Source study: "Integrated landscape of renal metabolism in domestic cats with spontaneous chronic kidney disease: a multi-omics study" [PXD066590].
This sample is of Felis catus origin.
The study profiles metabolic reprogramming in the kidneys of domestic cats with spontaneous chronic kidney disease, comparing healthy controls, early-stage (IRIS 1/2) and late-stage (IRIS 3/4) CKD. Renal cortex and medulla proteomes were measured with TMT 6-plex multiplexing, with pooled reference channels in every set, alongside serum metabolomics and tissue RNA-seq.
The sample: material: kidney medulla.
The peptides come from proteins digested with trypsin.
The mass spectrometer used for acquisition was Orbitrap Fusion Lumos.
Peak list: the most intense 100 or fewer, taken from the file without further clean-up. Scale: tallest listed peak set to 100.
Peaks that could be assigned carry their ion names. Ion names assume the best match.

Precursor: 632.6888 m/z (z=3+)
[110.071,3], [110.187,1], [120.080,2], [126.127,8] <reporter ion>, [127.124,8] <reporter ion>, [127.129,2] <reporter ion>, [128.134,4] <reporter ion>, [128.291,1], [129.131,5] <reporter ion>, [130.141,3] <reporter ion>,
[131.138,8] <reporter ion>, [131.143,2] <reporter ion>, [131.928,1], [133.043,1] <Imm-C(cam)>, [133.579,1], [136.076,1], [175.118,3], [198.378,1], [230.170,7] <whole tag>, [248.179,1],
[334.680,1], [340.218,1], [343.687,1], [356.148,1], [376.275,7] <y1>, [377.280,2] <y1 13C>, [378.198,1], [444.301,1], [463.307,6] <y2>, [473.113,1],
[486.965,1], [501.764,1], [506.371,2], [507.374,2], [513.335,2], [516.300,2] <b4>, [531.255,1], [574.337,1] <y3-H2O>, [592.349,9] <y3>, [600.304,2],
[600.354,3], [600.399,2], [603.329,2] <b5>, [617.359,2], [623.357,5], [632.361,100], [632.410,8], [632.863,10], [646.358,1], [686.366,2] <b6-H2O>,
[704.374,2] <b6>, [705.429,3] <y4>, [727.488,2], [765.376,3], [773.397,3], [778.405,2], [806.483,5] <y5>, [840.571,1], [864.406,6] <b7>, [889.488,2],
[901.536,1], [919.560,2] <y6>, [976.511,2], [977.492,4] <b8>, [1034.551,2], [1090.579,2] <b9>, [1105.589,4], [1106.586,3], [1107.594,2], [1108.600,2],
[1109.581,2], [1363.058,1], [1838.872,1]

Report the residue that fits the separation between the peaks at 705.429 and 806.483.
The match is threonine (T): gap 101.054, residue mass 101.048.

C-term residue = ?
Lysine (K)

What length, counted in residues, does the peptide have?
It has 14 residues.

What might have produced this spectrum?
{"[TMT6plex]-GSAASTC[Carbamidomethyl]ILTIESK[TMT6plex]": "99%"}

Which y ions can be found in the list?
y1, y2, y3, y4, y5 and y6.

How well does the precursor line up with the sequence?
That is an error of +0.3 ppm, since the calculated m/z is 632.6886.

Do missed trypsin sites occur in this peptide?
Count: 0.

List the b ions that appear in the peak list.
b4, b5, b6, b7, b8 and b9.